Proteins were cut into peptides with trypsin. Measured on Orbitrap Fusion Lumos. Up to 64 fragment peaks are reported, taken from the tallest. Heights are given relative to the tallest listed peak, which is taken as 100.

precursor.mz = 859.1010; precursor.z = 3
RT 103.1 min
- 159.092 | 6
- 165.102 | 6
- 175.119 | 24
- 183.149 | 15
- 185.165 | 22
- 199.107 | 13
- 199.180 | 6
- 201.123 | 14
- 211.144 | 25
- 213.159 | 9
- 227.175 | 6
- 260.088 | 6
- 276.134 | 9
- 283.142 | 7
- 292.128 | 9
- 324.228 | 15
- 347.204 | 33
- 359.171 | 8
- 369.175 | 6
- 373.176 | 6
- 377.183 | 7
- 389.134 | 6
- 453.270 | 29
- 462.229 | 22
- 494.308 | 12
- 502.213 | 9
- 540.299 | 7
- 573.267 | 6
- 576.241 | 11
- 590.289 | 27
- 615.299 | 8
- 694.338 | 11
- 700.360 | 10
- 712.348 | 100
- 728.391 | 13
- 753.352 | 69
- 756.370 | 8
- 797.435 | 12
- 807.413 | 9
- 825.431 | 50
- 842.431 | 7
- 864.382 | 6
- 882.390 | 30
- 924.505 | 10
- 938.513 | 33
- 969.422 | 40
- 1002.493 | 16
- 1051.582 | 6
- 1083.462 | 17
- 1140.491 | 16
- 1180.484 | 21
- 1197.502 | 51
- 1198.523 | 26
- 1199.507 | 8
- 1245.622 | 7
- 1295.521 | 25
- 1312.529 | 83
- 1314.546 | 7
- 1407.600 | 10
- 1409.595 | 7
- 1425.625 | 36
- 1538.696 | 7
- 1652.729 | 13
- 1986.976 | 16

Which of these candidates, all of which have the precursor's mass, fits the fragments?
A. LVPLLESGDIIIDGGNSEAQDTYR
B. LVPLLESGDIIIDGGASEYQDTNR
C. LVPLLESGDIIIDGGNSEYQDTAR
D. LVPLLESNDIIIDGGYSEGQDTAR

Answer: C
Matched b and y ions per candidate: 13 for A, 9 for B, 16 for C and 7 for D.

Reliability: 0.99
Explained peaks: 165.102 [y3-H2O++] | 175.119 [y1] | 183.149 [internal PL-CO] | 185.165 [a2] | 199.180 [internal LL-CO] | 211.144 [internal PL] | 213.159 [b2] | 227.175 [internal LL] | 260.088 [internal SGD] | 292.128 [internal YQ] | 324.228 [internal PLL] | 347.204 [y3] | 377.183 [y6++] | 453.270 [internal PLLE] | 462.229 [y4] | 540.299 [internal PLLES] | 573.267 [y5-NH3] | 590.289 [y5] | 753.352 [y6] | 864.382 [y7-H2O] | 882.390 [y7] | 924.505 [b9] | 969.422 [y8] | 1083.462 [y9] | 1140.491 [y10] | 1180.484 [y11-NH3] | 1197.502 [y11] | 1295.521 [y12-NH3] | 1312.529 [y12] | 1407.600 [y13-H2O] | 1425.625 [y13] | 1538.696 [y14]